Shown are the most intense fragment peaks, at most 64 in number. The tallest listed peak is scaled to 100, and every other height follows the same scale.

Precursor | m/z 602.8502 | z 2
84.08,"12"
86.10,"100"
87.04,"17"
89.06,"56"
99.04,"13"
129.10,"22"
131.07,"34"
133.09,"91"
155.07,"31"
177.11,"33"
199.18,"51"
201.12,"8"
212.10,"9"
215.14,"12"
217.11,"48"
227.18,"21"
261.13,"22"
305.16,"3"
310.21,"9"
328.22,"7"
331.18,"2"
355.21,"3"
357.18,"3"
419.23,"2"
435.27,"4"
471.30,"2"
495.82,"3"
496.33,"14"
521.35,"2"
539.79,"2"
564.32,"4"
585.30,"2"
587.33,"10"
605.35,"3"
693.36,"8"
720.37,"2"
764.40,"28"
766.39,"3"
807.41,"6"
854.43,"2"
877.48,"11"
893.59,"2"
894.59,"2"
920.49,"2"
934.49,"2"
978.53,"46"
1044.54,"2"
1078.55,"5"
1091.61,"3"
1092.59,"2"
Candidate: IITIAEEFIR (very high)
Modifications: none
Elemental formula: C56H93N13O16
Precursor mass error: -0.4 ppm
Matched intensity: 37%
Bond coverage: 7 of 9
Protein match: histidine--tRNA ligase (PF3D7_1445100, Q8IL22)
Position in protein: 929-938
Neutral mass: 1203.686 Da
Peak labels:
Imm-L/I 86.10
a2 199.18
b2 227.18
b3-H2O 310.21
b3 328.22
y3 435.27
y4 564.32
y5 693.36
y6 764.40
y7 877.48
y8 978.53
y9 1091.61

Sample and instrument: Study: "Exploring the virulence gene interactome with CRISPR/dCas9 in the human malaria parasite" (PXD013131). The sample is from Plasmodium falciparum 3D7. Sample details: strain: 3D7. Proteolytic enzyme: trypsin. The measurements used Q Exactive HF-X as the mass spectrometer and HCD for fragmentation.